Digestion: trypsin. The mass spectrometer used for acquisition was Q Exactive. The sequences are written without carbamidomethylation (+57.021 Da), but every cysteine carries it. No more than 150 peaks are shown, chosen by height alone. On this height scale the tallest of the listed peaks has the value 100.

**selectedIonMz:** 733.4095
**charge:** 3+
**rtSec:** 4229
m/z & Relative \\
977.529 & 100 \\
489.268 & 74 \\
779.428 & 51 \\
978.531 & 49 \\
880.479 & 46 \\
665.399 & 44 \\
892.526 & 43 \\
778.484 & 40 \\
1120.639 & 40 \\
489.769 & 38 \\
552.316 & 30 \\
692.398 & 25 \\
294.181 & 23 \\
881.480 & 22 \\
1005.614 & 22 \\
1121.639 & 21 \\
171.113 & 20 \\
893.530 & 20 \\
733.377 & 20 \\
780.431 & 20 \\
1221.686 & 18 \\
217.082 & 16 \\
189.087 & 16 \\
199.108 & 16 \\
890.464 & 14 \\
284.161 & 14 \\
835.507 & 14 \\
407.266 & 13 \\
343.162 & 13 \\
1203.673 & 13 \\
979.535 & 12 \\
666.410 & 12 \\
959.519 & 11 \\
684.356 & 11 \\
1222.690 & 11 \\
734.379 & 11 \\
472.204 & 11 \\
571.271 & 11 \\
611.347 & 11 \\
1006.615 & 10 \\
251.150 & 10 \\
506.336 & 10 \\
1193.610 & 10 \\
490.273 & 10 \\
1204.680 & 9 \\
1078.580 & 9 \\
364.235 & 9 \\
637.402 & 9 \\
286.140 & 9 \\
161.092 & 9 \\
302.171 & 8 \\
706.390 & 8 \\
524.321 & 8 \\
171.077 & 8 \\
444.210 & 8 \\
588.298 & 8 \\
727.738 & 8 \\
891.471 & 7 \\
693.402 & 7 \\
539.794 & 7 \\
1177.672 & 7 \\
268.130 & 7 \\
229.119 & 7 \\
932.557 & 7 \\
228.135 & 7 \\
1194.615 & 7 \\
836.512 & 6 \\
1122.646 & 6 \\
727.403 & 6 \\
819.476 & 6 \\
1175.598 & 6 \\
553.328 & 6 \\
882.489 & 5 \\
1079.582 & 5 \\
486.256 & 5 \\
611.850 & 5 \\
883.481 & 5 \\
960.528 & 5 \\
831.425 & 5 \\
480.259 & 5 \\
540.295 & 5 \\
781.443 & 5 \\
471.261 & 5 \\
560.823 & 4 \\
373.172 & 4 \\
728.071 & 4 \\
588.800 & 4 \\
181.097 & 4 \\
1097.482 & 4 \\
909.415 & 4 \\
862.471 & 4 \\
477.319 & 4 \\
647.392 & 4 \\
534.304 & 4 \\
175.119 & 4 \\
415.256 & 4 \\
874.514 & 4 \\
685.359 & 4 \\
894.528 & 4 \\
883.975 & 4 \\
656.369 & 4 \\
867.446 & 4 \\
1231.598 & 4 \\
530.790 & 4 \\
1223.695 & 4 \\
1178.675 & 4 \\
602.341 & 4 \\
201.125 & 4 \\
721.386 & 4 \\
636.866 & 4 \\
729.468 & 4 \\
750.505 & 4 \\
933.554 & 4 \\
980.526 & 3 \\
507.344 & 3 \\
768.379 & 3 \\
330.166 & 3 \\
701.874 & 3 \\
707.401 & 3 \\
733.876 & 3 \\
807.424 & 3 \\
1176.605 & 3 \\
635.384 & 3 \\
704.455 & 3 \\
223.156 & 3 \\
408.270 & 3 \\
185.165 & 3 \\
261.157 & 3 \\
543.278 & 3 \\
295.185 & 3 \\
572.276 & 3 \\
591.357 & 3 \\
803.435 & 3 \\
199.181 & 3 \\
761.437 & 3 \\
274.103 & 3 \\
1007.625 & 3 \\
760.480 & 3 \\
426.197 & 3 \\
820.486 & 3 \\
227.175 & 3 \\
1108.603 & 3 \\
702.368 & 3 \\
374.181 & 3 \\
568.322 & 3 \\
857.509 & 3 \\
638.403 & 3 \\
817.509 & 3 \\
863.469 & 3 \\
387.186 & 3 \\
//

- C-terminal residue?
  K, lysine.

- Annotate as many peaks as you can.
  294.181,y2
407.266,y3
506.336,y4
692.398,y6
779.428,y7
880.479,y8
977.529,y9
489.268,y9++
1078.580,y10
539.794,y10++
1193.610,y11
189.087,b2
302.171,b3
415.256,b4
552.316,b5
665.399,b6
778.484,b7
835.507,b8
892.526,b9
1005.614,b10
1120.639,b11
560.823,b11++
1221.686,b12
611.347,b12++
862.471,y8-H2O
959.519,y9-H2O
530.790,y10-H2O++
1175.598,y11-H2O
588.298,y11-H2O++
883.481,y17-H2O++
171.077,b2-H2O
284.161,b3-H2O
534.304,b5-H2O
647.392,b6-H2O
760.480,b7-H2O
874.514,b9-H2O
1203.673,b12-H2O
602.341,b12-H2O++
161.092,a2
524.321,a5
637.402,a6
727.403,precursor-H2O+++
171.113,internal LG
181.097,internal TP-H2O
199.108,internal TP
199.181,internal LL-CO
201.125,internal LD-CO
217.082,internal DT
223.156,internal LH-CO
227.175,internal LL
228.135,internal LGG
229.119,internal LD
251.150,internal LH
261.157,internal LF
274.103,internal SGE
286.140,internal GLD
330.166,internal LDT
343.162,internal GGLD
364.235,internal LLH
373.172,internal SGEV
387.186,internal GLDT
472.204,internal PTSGE
477.319,internal LLHL
571.271,internal PTSGEV
295.185,y2 isotope
408.270,y3 isotope
489.769,y9++ isotope
490.273,y9++ 2nd isotope
507.344,y4 isotope
540.295,y10++ isotope
553.328,b5 isotope
572.276,internal PTSGEV isotope
588.800,y11-H2O++ isotope
611.850,b12++ isotope
638.403,a6 isotope
666.410,b6 isotope
693.402,y6 isotope
727.738,precursor-H2O+++ isotope
728.071,precursor-H2O+++ 2nd isotope
780.431,y7 isotope
781.443,y7 2nd isotope
836.512,b8 isotope
863.469,y8-H2O isotope
881.480,y8 isotope
882.489,y8 2nd isotope
883.975,y17-H2O++ isotope
893.530,b9 isotope
894.528,b9 2nd isotope
960.528,y9-H2O isotope
978.531,y9 isotope
979.535,y9 2nd isotope
980.526,y9 3rd isotope
1006.615,b10 isotope
1007.625,b10 2nd isotope
1079.582,y10 isotope
1121.639,b11 isotope
1122.646,b11 2nd isotope
1176.605,y11-H2O isotope
1194.615,y11 isotope
1204.680,b12-H2O isotope
1222.690,b12 isotope
1223.695,b12 2nd isotope

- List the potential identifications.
  1. STLLHLLGGLDTPTSGEVLFK, very strong